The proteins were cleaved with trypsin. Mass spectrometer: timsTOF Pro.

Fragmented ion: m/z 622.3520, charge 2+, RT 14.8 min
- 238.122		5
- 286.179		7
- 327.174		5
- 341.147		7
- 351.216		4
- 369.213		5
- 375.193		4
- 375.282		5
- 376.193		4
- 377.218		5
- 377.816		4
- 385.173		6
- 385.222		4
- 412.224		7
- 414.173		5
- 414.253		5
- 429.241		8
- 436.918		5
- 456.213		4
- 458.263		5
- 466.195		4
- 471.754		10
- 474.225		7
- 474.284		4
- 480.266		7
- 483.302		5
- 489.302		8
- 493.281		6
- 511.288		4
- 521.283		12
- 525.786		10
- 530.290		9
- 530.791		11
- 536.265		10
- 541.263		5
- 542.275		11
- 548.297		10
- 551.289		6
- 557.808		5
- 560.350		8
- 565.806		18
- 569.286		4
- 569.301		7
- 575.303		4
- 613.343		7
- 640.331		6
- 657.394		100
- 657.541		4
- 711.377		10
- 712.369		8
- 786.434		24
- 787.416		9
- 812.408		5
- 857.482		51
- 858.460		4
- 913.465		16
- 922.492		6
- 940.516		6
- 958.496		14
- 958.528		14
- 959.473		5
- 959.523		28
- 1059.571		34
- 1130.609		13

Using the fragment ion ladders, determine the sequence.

Precursor: m/z 622.3520; charge: 2+; neutral mass: 1242.689 Da.

y series read C-terminus first; origin at water plus a proton (19.018):
y ion 489.302: +470.284 = an unassigned stretch
y ion 560.350: +71.048 = A
y ion 657.394: +97.044 = P
y ion 786.434: +129.040 = E
y ion 857.482: +71.048 = A
y ion 958.528: +101.046 = T
y ion 1059.571: +101.043 = T
y ion 1130.609: +71.038 = A
Step from the last y ion to MH+: 113.09 = L/I

b-ion series, N-terminus onward, starting at 1.007 (a proton):
b ion 286.179: +285.172 = an unassigned stretch
b ion 458.263: +172.084 = possibly A + T

The steps fix LATTAEPA[470.284], where a mass stands for residues that they leave open. L = Leu or Ile.

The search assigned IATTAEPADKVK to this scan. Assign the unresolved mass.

470.284 Da is DKVK, whose residues add up to 470.285.
The peptide's calculated mass is 1242.682 Da.

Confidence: 0.99
Fragment matches: 286.18 [b3]; 369.21 [b4-18]; 429.24 [y8^2+]; 458.26 [b5]; 489.30 [y4]; 511.29 [internal PADKV]; 521.28 [y10-18^2+]; 530.29 [y10^2+]; 530.79 [y10^2+ isotope]; 560.35 [y5]; 565.81 [y11^2+]; 569.29 [b6-18]; 613.34 [p-18^2+]; 657.39 [y6]; 786.43 [y7]; 857.48 [y8]; 940.52 [y9-18]; 958.53 [y9]; 1059.57 [y10]; 1130.61 [y11]